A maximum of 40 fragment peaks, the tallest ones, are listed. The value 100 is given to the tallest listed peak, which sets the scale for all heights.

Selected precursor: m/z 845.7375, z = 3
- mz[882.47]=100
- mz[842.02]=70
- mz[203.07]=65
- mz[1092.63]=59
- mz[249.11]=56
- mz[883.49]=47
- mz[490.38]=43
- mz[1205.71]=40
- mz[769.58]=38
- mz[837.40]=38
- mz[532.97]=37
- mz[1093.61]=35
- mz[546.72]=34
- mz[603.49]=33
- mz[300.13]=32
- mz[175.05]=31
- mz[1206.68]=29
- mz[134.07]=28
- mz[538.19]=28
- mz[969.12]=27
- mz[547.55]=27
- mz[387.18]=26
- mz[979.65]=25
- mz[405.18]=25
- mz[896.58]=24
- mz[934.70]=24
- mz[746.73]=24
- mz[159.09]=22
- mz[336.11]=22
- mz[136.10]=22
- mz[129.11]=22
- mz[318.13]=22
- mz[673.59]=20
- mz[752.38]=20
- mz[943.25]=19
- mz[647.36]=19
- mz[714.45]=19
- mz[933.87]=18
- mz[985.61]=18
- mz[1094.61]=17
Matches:
#1 IWEREPAPLLSAQYETLSDSDD, probability 0.99
Chemical formula: C111H167N27O41; Calculated monoisotopic mass: 2534.1813 Da; Error: +3.7 ppm; Bonds covered: 13 of 21; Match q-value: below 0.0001; Protein: Nuclear receptor corepressor 1 (Ncor1, Q60974); Protein positions: 2432-2453; Organism: Mus musculus; Observed mass: 2534.191 Da; Order not fixed by the main ion series: I1-W2, E3-E5, P6-A7, S11-Q13, Y14-E15, S18-D19
Marked peaks:
mz,ion
134.07,y1
136.10,imm(Y)
159.09,imm(W)
249.11,y2
300.13,b2
318.13,y3-H2O
336.11,y3
490.38,b8(2+)
538.19,y5
546.72,b9(2+)
603.49,b10(2+)
673.59,b12-H2O(2+)
714.45,b5
746.73,b13(2+)
752.38,y7
882.47,b7
883.49,b7 13C
943.25,b16(2+)
979.65,b8
1092.63,b9
1093.61,b9 13C
1205.71,b10
1206.68,b10 13C

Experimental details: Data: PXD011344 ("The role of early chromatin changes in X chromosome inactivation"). Taxon: Mus musculus. Experimental condition: strain: TX1072 female embryonic stem cell line or derived clone; material: embryonic stem cell nuclear extract; extract: anti-FLAG immunoprecipitation, on-bead digest. Cleavage enzyme: trypsin. Setup: Orbitrap Fusion, HCD. Fragment masses are of low resolution, good to about 0.5 m/z.